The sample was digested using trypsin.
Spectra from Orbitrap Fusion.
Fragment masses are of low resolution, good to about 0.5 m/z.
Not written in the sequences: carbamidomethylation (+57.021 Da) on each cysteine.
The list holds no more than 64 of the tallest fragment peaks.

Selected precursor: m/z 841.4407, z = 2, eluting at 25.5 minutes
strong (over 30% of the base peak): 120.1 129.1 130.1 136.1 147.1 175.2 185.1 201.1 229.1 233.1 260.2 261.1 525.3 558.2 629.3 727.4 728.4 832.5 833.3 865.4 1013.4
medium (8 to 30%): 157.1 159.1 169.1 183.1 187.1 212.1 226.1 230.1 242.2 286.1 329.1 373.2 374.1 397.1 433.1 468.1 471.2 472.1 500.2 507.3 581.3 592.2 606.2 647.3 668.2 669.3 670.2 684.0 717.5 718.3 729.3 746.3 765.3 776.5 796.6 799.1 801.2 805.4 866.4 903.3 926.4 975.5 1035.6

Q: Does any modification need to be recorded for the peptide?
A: No modifications to list.

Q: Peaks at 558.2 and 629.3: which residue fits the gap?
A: The residue mass of alanine (A) is 71.0, which matches the gap of 71.1.

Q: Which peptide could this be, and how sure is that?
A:
1. EVSSEDAVHVAANLLK: high

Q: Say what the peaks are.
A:
147.1  y(1)
260.2  y(2)
373.2  y(3)
558.2  y(5)
629.3  y(6)
865.4  y(8)
433.1  y(8)++
1035.6  y(10)
684.0  y(13)++
727.4  y(14)++
229.1  b(2)
647.3  b(6)
129.1  y(1)-H2O
242.2  y(2)-H2O
201.1  a(2)
926.4  a(9)
718.3  b(7) or y(14)-H2O++
832.5  prec-H2O++
866.4  y(8) iso1